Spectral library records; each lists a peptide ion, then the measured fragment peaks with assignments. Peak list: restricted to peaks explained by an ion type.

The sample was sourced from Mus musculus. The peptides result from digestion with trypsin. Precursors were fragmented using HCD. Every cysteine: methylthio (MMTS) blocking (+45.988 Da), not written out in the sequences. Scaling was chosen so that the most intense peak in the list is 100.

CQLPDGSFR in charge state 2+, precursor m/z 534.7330
> 86.097 [29] = imm(L/I)
> 120.081 [8] = imm(F)
> 122.009 [17] = a(1)
> 175.119 [7] = y(1)
> 250.068 [4] = a(2)
> 261.036 [19] = b(2)-NH3
> 278.062 [88] = b(2)
> 339.664 [19] = y(6) 2+
> 391.146 [5] = b(3)
> 466.241 [31] = y(4)
> 581.268 [6] = y(5)
> 661.291 [4] = y(6)-NH3
> 678.320 [100] = y(6)
> 791.404 [27] = y(7)
Assignment confidence: high, 99%

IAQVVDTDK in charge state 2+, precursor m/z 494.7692
> 147.113 [20] = y(1)
> 157.134 [51] = a(2)
> 185.128 [43] = b(2)
> 200.103 [18] = internal AQ
> 262.139 [9] = y(2)
> 299.171 [8] = internal AQV
> 313.187 [32] = b(3)
> 363.187 [30] = y(3)
> 393.703 [62] = y(7)-H2O 2+
> 402.709 [8] = y(7) 2+
> 429.714 [7] = y(8)-NH3 2+
> 478.215 [41] = y(4)
> 577.282 [71] = y(5)
> 676.351 [89] = y(6)
> 786.398 [16] = y(7)-H2O
> 787.383 [52] = y(7)-NH3
> 804.409 [67] = y(7)
> 858.416 [6] = y(8)-NH3
> 875.446 [100] = y(8)
Assignment confidence: high, 99%

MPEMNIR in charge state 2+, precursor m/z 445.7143
> 70.066 [41] = imm(P)
> 86.097 [100] = imm(L/I)
> 87.056 [18] = imm(N)
> 104.053 [74] = imm(M)
> 175.119 [17] = y(1)
> 199.107 [10] = internal PE-CO
> 227.102 [10] = internal PE
> 380.193 [84] = y(6) 2+
> 533.286 [25] = y(4)
> 662.328 [21] = y(5)
> 759.381 [24] = y(6)
Assignment confidence: high, 98%

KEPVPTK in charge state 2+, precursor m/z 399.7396
> 147.113 [13] = y(1)
> 169.134 [4] = internal PV-CO
> 197.128 [7] = internal PV
> 199.108 [6] = internal PT
> 240.134 [25] = b(2)-H2O
> 241.118 [9] = b(2)-NH3
> 248.160 [8] = y(2)
> 258.145 [11] = b(2)
> 271.171 [4] = y(5) 2+
> 327.203 [12] = a(3)
> 345.213 [100] = y(3)
> 437.239 [5] = b(4)-NH3
> 444.282 [4] = y(4)
> 454.266 [11] = b(4)
> 523.324 [3] = y(5)-H2O
> 541.334 [47] = y(5)
> 652.367 [14] = b(6)
> 670.378 [8] = y(6)
Assignment confidence: high, 99%

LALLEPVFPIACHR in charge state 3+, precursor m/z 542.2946
> 157.133 [21] = a(2)
> 169.134 [14] = internal PV-CO
> 175.119 [8] = y(1)
> 183.149 [11] = internal PI-CO
> 185.128 [35] = b(2)
> 197.128 [24] = internal PV
> 199.180 [21] = internal LL-CO
> 211.145 [6] = internal PI
> 215.139 [9] = internal LE-CO
> 227.175 [14] = internal LL
> 243.134 [11] = internal LE
> 298.212 [17] = b(3)
> 344.196 [12] = internal PVF
> 371.678 [35] = y(6) 2+
> 427.257 [8] = internal ALLE
> 445.213 [26] = y(7) 2+
> 461.175 [9] = y(3)
> 532.212 [31] = y(4)
> 540.340 [10] = b(5)
> 598.788 [16] = y(10)-H2O 2+
> 645.296 [16] = y(5)
> 736.464 [6] = b(7)
> 742.348 [100] = y(6)
> 889.416 [35] = y(7)
> 1085.536 [35] = y(9)
Assignment confidence: high, 99%